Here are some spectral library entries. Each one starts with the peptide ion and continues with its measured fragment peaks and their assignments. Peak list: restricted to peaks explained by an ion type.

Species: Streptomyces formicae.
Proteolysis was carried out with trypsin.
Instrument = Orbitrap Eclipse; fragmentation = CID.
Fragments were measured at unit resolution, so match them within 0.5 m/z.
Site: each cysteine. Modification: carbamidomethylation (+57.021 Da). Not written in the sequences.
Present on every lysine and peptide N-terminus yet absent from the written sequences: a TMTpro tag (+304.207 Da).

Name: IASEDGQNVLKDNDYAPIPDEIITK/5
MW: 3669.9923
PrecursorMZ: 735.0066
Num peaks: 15
451.31 58 y1
452.33 9 y1 isotope
552.39 100 y2
553.36 21 y2 isotope
560.33 19 y7^2 or b8^2
609.86 42 b9^2
665.56 86 y3
666.61 21 y3 isotope
778.44 13 y4
779.38 7 y4 isotope
781.11 88 y15^3
882.49 11 b11^2
951.56 6 y20^3
1171.57 16 b16^2
1276.70 17 b18^2 or y17^2
How sure: almost certain

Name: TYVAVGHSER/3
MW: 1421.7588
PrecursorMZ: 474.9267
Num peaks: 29
175.03 5 y1
293.09 18 y5^2
342.65 32 y6^2
378.14 24 y7^2
391.23 19 y3
419.86 10 b5^2
427.71 7 y8^2
439.54 81 b6-18^2
448.76 12 b6^2
469.03 44 precursor-18^3
516.81 10 b7^2
528.27 27 y4
529.27 6 y4 isotope
560.34 6 b8^2
569.34 45 b2
570.33 6 b2 isotope
585.28 100 y5
586.32 17 y5 isotope
624.90 14 b9^2
668.43 52 b3
669.45 10 b3 isotope
684.38 28 y6
685.40 6 y6 isotope
738.42 5 y7-17
739.46 70 b4
740.42 22 b4 isotope
755.44 25 y7
838.56 7 b5
895.52 9 b6
How sure: almost certain

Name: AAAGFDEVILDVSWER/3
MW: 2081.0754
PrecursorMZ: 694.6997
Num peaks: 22
304.21 13 y2
490.26 83 y3
491.26 28 y3 isotope
533.23 53 b8^2
577.25 59 y4
578.16 16 y4 isotope
589.88 78 b9^2
646.27 65 b10^2
659.36 16 y5-17
676.40 13 y5
703.90 20 b11^2
753.34 38 b12^2
791.40 53 y6
792.30 25 y6 isotope
797.40 100 b13^2
904.52 38 y7
954.84 16 b15^2
966.49 14 b7
1017.57 24 y8
1018.66 14 y8 isotope
1065.51 14 b8
1066.54 11 b8 isotope
How sure: almost certain

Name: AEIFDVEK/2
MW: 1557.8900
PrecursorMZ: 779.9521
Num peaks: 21
376.25 21 b1
451.32 42 y1
505.31 35 b2
562.36 6 y2-18
580.37 37 y2
618.42 44 b3
679.46 87 y3
680.39 6 y3 isotope
765.55 35 b4
770.97 19 precursor-18^2
794.54 29 y4
880.53 100 b5
881.44 11 b5 isotope
941.58 50 y5
942.39 6 y5 isotope
979.58 31 b6
1054.63 33 y6
1055.56 5 y6 isotope
1108.64 49 b7
1165.73 5 y7-18
1183.67 31 y7
How sure: almost certain

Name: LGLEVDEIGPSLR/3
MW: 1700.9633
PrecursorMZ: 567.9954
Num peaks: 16
408.75 17 b5^2
466.33 14 b6^2
472.33 71 y4
493.23 3 y9^2
529.36 100 y5
530.81 47 b7^2
587.37 43 b8^2
615.88 64 b9^2
642.43 23 y6
717.52 27 b4
718.48 16 b4 isotope
771.47 4 y7
816.58 15 b5
817.56 9 b5 isotope
886.47 5 y8
1060.60 21 b7
How sure: almost certain